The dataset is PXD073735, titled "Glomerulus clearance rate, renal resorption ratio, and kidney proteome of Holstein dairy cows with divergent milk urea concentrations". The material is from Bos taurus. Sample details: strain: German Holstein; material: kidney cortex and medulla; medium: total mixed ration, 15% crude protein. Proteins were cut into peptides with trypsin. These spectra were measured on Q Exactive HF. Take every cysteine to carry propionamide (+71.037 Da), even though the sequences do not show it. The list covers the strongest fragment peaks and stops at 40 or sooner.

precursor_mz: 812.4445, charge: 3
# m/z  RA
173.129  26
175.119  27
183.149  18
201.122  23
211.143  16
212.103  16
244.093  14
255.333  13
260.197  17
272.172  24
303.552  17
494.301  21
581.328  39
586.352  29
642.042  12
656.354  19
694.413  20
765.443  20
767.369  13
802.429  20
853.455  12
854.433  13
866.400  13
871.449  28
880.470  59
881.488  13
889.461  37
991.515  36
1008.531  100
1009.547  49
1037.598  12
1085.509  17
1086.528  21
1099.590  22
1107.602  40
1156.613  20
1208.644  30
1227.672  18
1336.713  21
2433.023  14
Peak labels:
m/z 173.129: int. LS-CO
m/z 183.149: int. PL-CO
m/z 201.122: int. LS
m/z 211.143: int. PL
m/z 244.093: int. QD
m/z 260.197: y2
m/z 494.301: y4
m/z 581.328: y5
m/z 586.352: b6
m/z 656.354: b7-NH3
m/z 694.413: y6
m/z 765.443: y7
m/z 802.429: b8
m/z 871.449: b18++
m/z 880.470: y8
m/z 889.461: b9
m/z 991.515: y9-NH3
m/z 1008.531: y9
m/z 1099.590: b11
m/z 1107.602: y10
m/z 1156.613: b12
m/z 1208.644: y11
m/z 1227.672: b13
m/z 1336.713: y13
Proposed peptide: KTATALSESPLGATVQDALSSFLK (probable, 90%)
PTMs: none
Matched intensity: 71%
Backbone bonds with an ion: 14 of 23
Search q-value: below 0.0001
Organism: Bos taurus
Neutral mass: 2434.312 Da
Order taken from the database: K1-L6, S7-E8, P10-L11, S21-F22, L23-K24